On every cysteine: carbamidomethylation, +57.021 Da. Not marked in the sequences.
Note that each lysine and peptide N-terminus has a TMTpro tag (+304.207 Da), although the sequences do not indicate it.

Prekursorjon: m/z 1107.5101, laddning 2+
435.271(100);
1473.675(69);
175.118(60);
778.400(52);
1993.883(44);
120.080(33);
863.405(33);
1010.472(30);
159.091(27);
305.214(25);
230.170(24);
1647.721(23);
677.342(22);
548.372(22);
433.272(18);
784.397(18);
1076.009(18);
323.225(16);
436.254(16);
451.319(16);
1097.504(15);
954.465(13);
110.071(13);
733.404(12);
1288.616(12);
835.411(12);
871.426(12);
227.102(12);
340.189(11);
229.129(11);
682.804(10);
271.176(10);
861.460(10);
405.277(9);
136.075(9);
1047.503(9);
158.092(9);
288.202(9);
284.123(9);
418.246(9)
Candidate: QEDGEFWM[+15.9949]SFSDFLR
Confidence in the match: 0.99
Modified residues: oxidation on M8
Chemical formula: C94[13C]7H141N21[15N]2O31S
Precursor mass error: -0.2 ppm
Matched intensity: 59%
Cleavages seen: 9 of 14
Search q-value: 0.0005
Stretches of unproven order: E2-D3, G4-E5, W7-M8, F10-D12
Explained peaks: 120.080: immonium F, 158.092: y1-NH3, 159.091: immonium W, 175.118: y1, 271.176: y2-NH3, 288.202: y2, 305.214: cleaved tag, 405.277: a1, 418.246: y3-NH3, 433.272: b1, 435.271: y3, 677.342: b3, 784.397: y6, 835.411: a5, 863.405: b5, 871.426: y7, 954.465: y8-CH4SO, 1010.472: b6, 1473.675: y12-CH4SO

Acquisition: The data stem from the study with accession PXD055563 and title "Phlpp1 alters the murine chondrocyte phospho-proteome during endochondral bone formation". The sample material stems from Mus musculus. Experimental condition: material: chondrocytes; extract: total protein (unenriched); fraction: 03. enzyme=trypsin. For these measurements the instrument was Orbitrap Fusion Lumos.